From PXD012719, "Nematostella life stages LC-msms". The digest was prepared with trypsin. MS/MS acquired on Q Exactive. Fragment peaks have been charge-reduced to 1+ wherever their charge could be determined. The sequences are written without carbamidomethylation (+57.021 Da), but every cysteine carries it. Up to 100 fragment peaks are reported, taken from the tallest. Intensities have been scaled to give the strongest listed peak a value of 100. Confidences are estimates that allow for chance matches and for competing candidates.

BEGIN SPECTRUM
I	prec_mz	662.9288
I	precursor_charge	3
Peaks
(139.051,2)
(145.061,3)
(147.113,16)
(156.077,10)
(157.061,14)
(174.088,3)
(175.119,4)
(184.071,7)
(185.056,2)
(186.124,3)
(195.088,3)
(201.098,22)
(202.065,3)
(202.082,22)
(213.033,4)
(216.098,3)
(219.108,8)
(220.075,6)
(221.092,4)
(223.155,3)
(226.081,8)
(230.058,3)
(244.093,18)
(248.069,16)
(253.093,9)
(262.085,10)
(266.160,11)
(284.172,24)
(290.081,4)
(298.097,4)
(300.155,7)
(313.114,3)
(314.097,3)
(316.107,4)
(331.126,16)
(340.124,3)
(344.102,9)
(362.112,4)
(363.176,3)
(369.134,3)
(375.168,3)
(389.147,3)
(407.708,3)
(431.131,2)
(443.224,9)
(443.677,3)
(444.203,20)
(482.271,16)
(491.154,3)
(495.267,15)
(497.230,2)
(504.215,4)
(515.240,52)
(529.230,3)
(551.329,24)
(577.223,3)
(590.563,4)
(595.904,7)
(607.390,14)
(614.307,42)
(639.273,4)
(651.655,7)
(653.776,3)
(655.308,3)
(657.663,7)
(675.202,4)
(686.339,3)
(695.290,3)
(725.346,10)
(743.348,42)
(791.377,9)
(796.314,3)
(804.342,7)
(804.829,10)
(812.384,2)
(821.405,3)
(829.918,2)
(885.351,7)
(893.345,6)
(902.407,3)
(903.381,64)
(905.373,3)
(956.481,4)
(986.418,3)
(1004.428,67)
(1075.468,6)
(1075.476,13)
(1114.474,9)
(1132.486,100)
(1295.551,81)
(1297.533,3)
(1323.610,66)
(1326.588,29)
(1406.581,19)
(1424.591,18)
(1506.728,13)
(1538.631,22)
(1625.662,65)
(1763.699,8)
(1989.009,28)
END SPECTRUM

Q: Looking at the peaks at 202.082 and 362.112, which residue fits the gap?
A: Peak-to-peak difference 160.030; matches cysteine (C) with carbamidomethylation, residue mass 160.031.

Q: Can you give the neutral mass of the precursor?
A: Mass (neutral) 1985.765 Da, computed as (m/z − 1.00728) × 3.

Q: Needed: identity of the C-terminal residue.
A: It is lysine (K).

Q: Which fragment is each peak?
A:
y1: 147.113
y2: 284.172
y3: 444.203
y4: 515.240
y5: 614.307
y6: 743.348
y7: 903.381
y8: 1004.428
y9: 1075.468
y10: 1132.486
y11: 1295.551
y12: 1424.591
y13: 1538.631
y14: 1625.662
y15^2: 893.345
y15^3: 595.904
b3: 202.082
b4: 362.112
y2-18: 266.160
y4-18: 497.230
y6-18: 725.346
y6-18^2: 363.176
y7-17^2: 443.677
y8-18: 986.418
y9-18^2: 529.230
y10-18: 1114.474
y11-18^2: 639.273
y12-18: 1406.581
y14-17^2: 804.829
b3-18: 184.071
b4-18: 344.102
b5-18: 431.131
b7-17: 675.202
a3: 174.088
internal-GS: 145.061
internal-NE-28: 216.098
internal-SC-28: 220.075
internal-YG: 221.092
internal-NE-18: 226.081
internal-SC-18: 230.058
internal-NE: 244.093
internal-SC: 248.069
internal-TC: 262.085
internal-CE: 290.081
internal-CH: 298.097
internal-EVA: 300.155
internal-SNE-18: 313.114
internal-SNE: 331.126
internal-ACH: 369.134
internal-CEV: 389.147
internal-CSNE: 491.154

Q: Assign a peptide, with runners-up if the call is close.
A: GGSCSNEYGATCEVACHK
Estimated probability: 0.99